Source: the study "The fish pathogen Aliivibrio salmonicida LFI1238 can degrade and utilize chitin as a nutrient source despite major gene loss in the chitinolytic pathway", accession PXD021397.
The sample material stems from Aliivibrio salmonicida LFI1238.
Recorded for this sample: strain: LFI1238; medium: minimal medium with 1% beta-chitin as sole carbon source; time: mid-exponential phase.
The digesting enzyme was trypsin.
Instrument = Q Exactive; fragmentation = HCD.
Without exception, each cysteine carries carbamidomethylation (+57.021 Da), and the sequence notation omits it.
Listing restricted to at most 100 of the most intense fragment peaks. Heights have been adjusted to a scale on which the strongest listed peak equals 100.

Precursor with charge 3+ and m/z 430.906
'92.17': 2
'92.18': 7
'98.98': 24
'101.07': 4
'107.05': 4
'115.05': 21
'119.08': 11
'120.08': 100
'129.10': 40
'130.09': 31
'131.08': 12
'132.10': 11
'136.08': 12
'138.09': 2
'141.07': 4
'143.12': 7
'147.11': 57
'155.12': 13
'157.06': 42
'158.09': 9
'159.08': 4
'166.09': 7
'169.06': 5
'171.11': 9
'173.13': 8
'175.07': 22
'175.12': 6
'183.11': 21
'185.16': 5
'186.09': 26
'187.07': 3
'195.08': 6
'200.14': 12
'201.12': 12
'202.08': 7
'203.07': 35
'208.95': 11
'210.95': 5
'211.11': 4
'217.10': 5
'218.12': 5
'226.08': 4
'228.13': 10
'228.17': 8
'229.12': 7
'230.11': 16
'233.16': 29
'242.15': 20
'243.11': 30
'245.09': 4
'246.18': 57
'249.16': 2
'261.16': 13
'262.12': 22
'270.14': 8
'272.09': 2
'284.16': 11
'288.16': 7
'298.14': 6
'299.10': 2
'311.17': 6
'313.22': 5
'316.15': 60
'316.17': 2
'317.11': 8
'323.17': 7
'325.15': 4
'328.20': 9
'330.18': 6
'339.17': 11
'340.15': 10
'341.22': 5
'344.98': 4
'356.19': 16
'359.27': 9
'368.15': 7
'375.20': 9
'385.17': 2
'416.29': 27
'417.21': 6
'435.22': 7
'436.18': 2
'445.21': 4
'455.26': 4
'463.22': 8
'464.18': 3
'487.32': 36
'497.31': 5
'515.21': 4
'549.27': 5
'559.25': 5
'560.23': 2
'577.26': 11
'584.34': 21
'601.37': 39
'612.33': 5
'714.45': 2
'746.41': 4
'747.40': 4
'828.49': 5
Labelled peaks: 147.11 y(1) +K; 246.18 y(2) +V; 359.27 y(3) +I; 416.29 y(4) +G; 487.32 y(5) +A; 601.37 y(6) +N; 714.45 y(7) +I; 828.49 y(8) +N; 203.07 b(2) +SD; 316.15 b(3) +L; 463.22 b(4) +F; 577.26 b(5) +N; 129.10 y(1)-H2O; 130.09 y(1)-NH3; 228.17 y(2)-H2O; 584.34 y(6)-NH3; 298.14 b(3)-H2O; 445.21 b(4)-H2O; 559.25 b(5)-H2O; 560.23 b(5)-NH3; 175.07 a(2); 288.16 a(3); 435.22 a(4); 549.27 a(5); 143.12 internal-GI-CO; 158.09 internal-NA-CO; 171.11 internal-GI; 186.09 internal-NA; 200.14 internal-NI-CO; 201.12 internal-DL-CO; 228.13 internal-NI; 229.12 internal-DL; 233.16 internal-LF-CO; 242.15 internal-AGI; 243.11 internal-NAG; 261.16 internal-LF; 262.12 internal-FN; 341.22 internal-AGIV; 356.19 internal-INAG; 375.20 internal-LFN; 120.08 imm(F)
Rank 1: SDLFNINAGIVK
P(correct): 0.99
Chemical formula: C58H95N15O18
Intensity explained: 66%
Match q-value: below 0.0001
Precursor neutral mass: 1289.696 Da